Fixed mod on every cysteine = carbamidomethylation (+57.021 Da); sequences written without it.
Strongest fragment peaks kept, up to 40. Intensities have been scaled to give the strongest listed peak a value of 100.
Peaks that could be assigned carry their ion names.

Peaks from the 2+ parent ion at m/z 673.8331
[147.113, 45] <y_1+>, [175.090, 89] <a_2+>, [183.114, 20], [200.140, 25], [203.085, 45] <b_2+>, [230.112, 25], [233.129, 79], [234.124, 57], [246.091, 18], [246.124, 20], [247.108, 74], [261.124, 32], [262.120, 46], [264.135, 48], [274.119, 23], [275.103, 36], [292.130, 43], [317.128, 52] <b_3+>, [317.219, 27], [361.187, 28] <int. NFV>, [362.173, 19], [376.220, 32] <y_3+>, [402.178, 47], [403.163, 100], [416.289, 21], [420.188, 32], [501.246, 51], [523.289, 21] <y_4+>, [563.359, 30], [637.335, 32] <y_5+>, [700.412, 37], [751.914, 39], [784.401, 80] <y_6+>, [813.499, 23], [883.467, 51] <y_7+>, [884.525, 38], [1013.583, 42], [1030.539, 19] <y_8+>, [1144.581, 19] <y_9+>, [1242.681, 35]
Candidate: AMNFVFNFTQK
ID confidence: secure, 99%
Alternative assignments: none close
Monoisotopic mass: 1345.6489 Da | Explained intensity: 32% | Bond coverage: 8 of 10 | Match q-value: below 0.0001 | Protein match: Odorant binding protein (fmxg11J9, C0SQ82) | Position in protein: 228-238 | Protein's organism: Bombyx mori | Observed mass: 1345.652 Da | Order not shown by the fragments: A1-M2, T9-Q10
Looks chimeric with: QYQVPYTQEALHFVGLK (3+), giving b_2+ 292.13, y_3+ 317.22, y_4+ 416.29, b_3+ 420.19, y_5+ 563.36, y_6+ 700.41, y_7+ 813.50, y_9+ 1013.58, y_11+ 1242.68

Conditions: The origin of the sample is Bombyx mori. The sample: material: whole animal; time: pupa, day 3 post-pupation; stage: pupa. The digest was prepared with trypsin. MS/MS on Orbitrap Exploris 480, fragmentation by HCD.